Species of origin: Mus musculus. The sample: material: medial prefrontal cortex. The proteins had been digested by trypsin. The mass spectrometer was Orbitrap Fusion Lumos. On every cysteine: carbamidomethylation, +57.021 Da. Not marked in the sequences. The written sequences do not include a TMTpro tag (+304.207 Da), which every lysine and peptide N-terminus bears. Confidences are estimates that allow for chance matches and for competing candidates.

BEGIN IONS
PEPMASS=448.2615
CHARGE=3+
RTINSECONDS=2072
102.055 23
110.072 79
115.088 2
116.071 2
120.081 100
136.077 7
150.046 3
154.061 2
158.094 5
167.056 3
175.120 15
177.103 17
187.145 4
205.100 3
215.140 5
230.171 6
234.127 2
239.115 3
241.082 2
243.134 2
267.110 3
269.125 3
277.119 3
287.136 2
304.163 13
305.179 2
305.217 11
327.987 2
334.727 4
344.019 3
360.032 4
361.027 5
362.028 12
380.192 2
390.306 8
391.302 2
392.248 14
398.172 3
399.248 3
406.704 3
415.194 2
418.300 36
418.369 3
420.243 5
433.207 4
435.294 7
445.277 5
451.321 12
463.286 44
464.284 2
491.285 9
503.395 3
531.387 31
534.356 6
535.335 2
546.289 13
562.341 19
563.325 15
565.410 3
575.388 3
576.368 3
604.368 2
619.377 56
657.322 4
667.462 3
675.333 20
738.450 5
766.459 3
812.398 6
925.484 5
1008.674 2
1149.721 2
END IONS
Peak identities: y1 (175.120) | y2 (304.163) | y3 (433.207) | y4 (546.289) | y5 (675.333) | y6 (812.398) | y6²⁺ (406.704) | y7 (925.484) | b1 (418.300) | b2 (531.387) | b3²⁺ (334.727) | b4²⁺ (399.248) | y1-NH3 (158.094) | y2-NH3 (287.136) | y3-H2O (415.194) | y5-H2O (657.322) | a1 (390.306) | a2 (503.395) | int LHE (380.192) | imm E (102.055) | imm H (110.072) | cleaved tag (305.217)
Best hit: LLHELEER
Confidence: 80%
Next best: LLHEIEER (15%)
Neutral mass: 1341.763 Da